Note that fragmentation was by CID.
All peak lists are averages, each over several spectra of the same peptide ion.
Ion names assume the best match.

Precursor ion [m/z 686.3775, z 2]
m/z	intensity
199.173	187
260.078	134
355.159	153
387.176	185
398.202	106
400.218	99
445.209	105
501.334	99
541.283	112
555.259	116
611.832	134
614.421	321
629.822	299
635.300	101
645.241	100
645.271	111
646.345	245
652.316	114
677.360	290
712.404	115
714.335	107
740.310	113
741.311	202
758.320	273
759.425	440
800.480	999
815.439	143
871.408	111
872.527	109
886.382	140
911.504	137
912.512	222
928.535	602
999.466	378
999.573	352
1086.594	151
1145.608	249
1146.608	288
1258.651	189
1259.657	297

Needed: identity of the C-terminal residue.
Residue: lysine (K).

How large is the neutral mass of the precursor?
The value is 1370.740 Da, the product of (m/z − 1.00728) and 2.

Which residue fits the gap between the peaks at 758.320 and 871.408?
For a gap of 113.088, the match is leucine or isoleucine (L/I), with residue mass 113.084.

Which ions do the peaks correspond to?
[(355.159, "b4-H2O"), (501.334, "y4"), (614.421, "y5"), (629.822, "y12^2+"), (677.360, "precursor-H2O^2+"), (740.310, "b8-H2O"), (758.320, "b8"), (800.480, "y7"), (871.408, "b9"), (911.504, "y8-NH3"), (928.535, "y8"), (999.466, "b10"), (999.573, "y9"), (1086.594, "y10"), (1258.651, "y12")]

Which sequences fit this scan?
{"LN[Deamidated]GSAQDALQLLK": 0.99}

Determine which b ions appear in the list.
b8, b9 and b10.

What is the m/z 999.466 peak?
Peak at m/z 999.466, assigned b10: the first 10 residues (LNGSAQDALQ), charge 1+.